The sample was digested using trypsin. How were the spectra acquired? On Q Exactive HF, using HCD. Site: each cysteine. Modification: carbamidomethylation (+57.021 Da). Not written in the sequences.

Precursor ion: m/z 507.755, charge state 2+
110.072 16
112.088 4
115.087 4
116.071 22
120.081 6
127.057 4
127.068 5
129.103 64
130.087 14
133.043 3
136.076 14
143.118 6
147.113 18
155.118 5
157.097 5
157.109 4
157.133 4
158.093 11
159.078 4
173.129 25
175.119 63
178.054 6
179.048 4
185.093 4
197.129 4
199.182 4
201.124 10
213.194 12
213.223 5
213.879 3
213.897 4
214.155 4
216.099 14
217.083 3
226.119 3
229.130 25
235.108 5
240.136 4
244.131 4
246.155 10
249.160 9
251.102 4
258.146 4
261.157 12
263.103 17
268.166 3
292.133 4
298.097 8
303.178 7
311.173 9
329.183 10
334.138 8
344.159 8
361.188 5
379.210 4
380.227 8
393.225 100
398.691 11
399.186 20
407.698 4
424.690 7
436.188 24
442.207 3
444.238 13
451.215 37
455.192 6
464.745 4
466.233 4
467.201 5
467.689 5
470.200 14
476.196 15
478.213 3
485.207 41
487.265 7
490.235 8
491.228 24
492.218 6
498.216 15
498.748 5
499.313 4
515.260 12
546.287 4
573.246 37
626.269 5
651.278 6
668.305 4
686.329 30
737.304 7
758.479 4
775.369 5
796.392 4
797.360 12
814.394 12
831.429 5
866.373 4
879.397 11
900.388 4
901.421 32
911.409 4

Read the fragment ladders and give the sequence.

From precursor m/z 507.755 and charge 2+, the neutral mass comes to 1013.495 Da.

The y ions, taken from the C-terminus, build up from water plus a proton (19.018):
y1 147.113: +128.095 = K
y3 436.188: +289.075 = maybe C(+57.02) + E; order not shown
y4 573.246: +137.058 = H
y5 686.329: +113.083 = L/I
y6 814.394: +128.065 = Q
y7 901.421: +87.027 = S
Intact peptide (MH+) less the final y ion: 113.08 = L/I

b ladder, starting at 1.007 for a proton, read from the N-terminus:
b2 201.124: +200.117 = maybe L/I + S, or T + V; order not shown
b3 329.183: +128.059 = Q

Result: LSQLH<gap 289.075>K, incomplete where a mass is shown. I and L are not distinguished.

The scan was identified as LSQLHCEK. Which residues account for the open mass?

- C(cam)E: calculated 289.073, observed 289.075
Its calculated mass is 1013.496 Da, and the precursor gives 1013.495.

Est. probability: 0.99
What each peak is:
ion	m/z
y1-H2O+	129.103
y4+	573.246
y7++	451.215
y7+	901.421
y5+	686.329
a2+	173.129
y3+	436.188
y6-NH3++	399.186
y1+	147.113
Imm-H	110.072
y1-NH3+	130.087
y6+	814.394
y6-NH3+	797.360
y6-H2O++	398.691
b2+	201.124
b3+	329.183
b3-H2O+	311.173
p-H2O++	498.748
y2-H2O+	258.146
QLH internal	379.210
y6++	407.698
y7-H2O++	442.207
Imm-C(cam)	133.043